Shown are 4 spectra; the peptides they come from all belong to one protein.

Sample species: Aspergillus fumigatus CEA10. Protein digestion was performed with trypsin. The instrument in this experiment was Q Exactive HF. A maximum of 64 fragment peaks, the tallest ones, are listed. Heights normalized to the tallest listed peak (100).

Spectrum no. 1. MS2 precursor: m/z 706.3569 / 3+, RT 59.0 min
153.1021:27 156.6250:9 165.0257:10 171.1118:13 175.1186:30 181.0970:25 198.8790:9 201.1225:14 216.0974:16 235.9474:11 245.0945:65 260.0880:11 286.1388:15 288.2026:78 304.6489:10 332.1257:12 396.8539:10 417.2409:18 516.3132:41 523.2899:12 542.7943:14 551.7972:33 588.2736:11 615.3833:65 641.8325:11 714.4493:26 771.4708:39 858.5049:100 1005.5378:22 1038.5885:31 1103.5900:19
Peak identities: y1 175.1186, y2 288.2026, y3 417.2409, y4 516.3132, y5 615.3833, y6 714.4493, y7 771.4708, y8 858.5049, y9 1005.5378, y10(2+) 551.7972, y10-CH4SO 1038.5885, y10-H2O(2+) 542.7943, int. IG 171.1118, int. SQ 216.0974, int. PM[Oxidation] 245.0945, int. GDS 260.0880, int. DIG 286.1388, int. PM[Oxidation]S 332.1257
Ranking: {"ADIGDSSQIGAPM[Oxidation]SGVVVEIR": "high"}

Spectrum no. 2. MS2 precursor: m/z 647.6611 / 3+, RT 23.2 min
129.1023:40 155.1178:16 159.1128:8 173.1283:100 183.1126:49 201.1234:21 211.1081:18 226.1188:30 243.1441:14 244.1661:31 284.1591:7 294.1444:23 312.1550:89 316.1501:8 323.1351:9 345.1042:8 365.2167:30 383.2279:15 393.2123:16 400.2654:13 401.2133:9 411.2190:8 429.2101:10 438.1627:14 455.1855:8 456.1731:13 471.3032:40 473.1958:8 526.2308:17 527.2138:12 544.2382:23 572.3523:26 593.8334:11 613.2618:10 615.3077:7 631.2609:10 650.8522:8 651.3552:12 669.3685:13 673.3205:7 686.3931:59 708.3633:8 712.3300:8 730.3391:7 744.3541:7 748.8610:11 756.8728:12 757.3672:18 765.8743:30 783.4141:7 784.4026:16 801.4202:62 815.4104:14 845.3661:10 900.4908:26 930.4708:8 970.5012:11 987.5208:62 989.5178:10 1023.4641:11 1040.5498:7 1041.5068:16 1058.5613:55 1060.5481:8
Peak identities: y2 244.1661, y3 400.2654, y4 471.3032, y5 572.3523, y6 686.3931, y7 801.4202, y7(2+) 401.2133, y8 900.4908, y9 987.5208, y10 1058.5613, y11(2+) 593.8334, y12(2+) 650.8522, y13(2+) 708.3633, y14(2+) 765.8743, y15(2+) 815.4104, b2 211.1081, b3 312.1550, b4 411.2190, y1-H2O 129.1023, y6-NH3 669.3685, y7-H2O 783.4141, y7-NH3 784.4026, y9-NH3 970.5012, y10-H2O 1040.5498, y14-H2O(2+) 756.8728, y14-NH3(2+) 757.3672, b3-H2O 294.1444, b4-H2O 393.2123, b10-H2O 1023.4641, a2 183.1126, a3 284.1591, a4 383.2279, int. VT-CO 173.1283, int. VT 201.1234, int. NK 243.1441, int. TVD 316.1501, int. DDN 345.1042, int. DNKA 429.2101, int. DDNK 473.1958, y12(2+) isotope 651.3552
Ranking: {"[Gln->pyro-Glu]-QVTVDDNKASVDNTARPK": "high"}

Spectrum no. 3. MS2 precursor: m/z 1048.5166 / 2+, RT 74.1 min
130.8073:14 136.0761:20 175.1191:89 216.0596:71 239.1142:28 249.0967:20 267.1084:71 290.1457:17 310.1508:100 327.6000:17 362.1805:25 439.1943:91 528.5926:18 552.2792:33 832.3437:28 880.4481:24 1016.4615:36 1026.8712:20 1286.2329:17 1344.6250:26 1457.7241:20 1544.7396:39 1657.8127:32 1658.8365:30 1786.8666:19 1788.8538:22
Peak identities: y1 175.1191, y2 290.1457, y6 832.3437, y8 1016.4615, y11 1344.6250, y12 1457.7241, y13 1544.7396, y14 1657.8127, y15 1786.8666, b3 310.1508, b4 439.1943, b5 552.2792, b8 880.4481, b16-H2O 1788.8538, int. HE-CO 239.1142, int. HE-H2O 249.0967, int. HE 267.1084, immonium Y 136.0761
Ranking: {"TAHELSLQTVAIYSYEDR": "high"}

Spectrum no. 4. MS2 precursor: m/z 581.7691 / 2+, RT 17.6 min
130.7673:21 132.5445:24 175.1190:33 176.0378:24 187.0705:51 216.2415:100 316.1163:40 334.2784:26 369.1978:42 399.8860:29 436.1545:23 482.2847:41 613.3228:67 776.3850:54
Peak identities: y1 175.1190, y3 369.1978, y4 482.2847, y5 613.3228, y6 776.3850, b2 187.0705, b3 316.1163
Ranking: {"ADEAYMIGHR": "high"}

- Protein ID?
  Pyruvate carboxylase (KXV57_001557, A0A8H4IDC9).

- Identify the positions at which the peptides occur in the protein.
  TAHELSLQTVAIYSYEDR (60-77), ADEAYMIGHR (85-94), QVTVDDNKASVDNTARPK (1099-1116), ADIGDSSQIGAPMSGVVVEIR (1117-1137).

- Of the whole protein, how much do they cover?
  6% coverage, from 67 of 1193 residues.